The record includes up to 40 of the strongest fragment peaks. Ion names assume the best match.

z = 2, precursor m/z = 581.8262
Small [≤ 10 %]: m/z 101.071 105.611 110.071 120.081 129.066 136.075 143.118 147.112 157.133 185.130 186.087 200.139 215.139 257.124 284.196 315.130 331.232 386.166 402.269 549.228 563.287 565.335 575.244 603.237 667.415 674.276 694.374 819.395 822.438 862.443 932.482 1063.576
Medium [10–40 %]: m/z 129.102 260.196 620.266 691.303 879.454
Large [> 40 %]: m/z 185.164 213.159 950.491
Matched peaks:
101.071 → immonium Q
129.066 → int AG
136.075 → immonium Y
157.133 → int LA-CO
185.130 → int LA
185.164 → a2
186.087 → int GQ
200.139 → int AK
213.159 → b2
257.124 → int AGQ
260.196 → y2
284.196 → b3
315.130 → int GQE
331.232 → y3
386.166 → int AGQE
402.269 → y4
565.335 → y5
694.374 → y6
822.438 → y7
879.454 → y8
932.482 → y9-H2O
950.491 → y9
1063.576 → y10
Possible peptides:
  VLAGQEYAAKI	99%
Calculated mass: 1161.6394 Da; Mass error: -1.3 ppm; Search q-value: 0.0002; Source protein: Calcium/calmodulin-dependent protein kinase type II subunit alpha (CAMK2A, Q9UQM7); Location: 33-43; Species: Homo sapiens; Neutral mass: 1161.638 Da; Termini: one end was not made by the enzyme; Order not fixed by the main ion series: K10-I11

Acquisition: The sample was taken from Homo sapiens. The peptides result from digestion with trypsin. Ion dissociation was performed by HCD.